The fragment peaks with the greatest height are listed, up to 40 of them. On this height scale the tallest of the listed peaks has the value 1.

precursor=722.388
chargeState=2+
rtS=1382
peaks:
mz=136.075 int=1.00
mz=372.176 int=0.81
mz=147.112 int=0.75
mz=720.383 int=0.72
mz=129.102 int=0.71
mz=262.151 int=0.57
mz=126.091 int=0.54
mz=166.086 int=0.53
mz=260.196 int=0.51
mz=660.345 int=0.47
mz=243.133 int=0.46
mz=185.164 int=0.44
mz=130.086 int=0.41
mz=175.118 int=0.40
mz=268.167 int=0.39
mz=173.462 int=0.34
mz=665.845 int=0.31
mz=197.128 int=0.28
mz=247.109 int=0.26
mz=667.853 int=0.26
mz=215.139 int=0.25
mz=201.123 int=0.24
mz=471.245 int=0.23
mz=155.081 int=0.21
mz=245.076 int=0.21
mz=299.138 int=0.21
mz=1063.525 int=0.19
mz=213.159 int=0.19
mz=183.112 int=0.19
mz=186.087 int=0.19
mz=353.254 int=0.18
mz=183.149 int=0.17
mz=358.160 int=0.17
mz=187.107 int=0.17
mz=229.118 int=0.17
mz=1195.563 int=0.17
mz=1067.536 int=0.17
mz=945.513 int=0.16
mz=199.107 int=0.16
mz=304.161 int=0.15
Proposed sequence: LPGITEKDTNDIK
Confidence in the match: highly likely
Calculated mass: 1442.7617 Da | Backbone bonds with an ion: 5 of 12 | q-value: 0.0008 | Residues whose order the peaks leave open: P2-G3, T5-D11
Peak annotations: y1 (147.112); y2 (260.196); y9 (1063.525); y12²⁺ (665.845); b3 (268.167); y1-H2O (129.102); y1-NH3 (130.086); a2 (183.149)

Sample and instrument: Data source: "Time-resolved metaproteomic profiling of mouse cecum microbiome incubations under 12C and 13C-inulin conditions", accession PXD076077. The peptides come from proteins digested with trypsin. Data were collected with HCD fragmentation on Orbitrap Fusion.